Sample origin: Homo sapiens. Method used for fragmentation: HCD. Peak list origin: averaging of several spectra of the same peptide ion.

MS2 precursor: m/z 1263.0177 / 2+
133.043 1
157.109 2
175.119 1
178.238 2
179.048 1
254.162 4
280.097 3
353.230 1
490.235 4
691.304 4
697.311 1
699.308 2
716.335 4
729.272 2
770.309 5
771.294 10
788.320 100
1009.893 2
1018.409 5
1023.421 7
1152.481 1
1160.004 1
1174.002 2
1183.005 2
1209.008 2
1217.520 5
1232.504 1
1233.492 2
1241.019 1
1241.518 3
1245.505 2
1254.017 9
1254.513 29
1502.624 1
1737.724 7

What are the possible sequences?
1) RPVC(+57.02)C(+57.02)DPC(+57.02)SLQEGC(+57.02)C(+57.02)RPITC(+57.02) - 99%

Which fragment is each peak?
ion	m/z
immonium C(cam)	133.043
y1	179.048
b2	254.162
y2	280.097
b3	353.230
y4	490.235
y11^2	697.311
int PVC(+57.02)C(+57.02)DP	729.272
b6-H2O	770.309
b6-NH3	771.294
b6	788.320
b16-NH3^2	1009.893
b16^2	1018.409
y8	1023.421
b19^2	1174.002
parent-H2O^2	1254.017
parent-NH3^2	1254.513
b12	1502.624
y14	1737.724

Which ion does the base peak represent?
m/z 788.320 is due to b6, that is, the first 6 residues (RPVCCD), charge 1+.

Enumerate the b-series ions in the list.
b2, b3, b6, b12, b16 and b19.

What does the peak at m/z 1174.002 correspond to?
mz=1174.002; ion=b19^2; description=the first 19 residues (RPVCCDPCSLQEGCCRPIT), charge 2+

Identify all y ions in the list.
y1, y2, y4, y8, y11 and y14.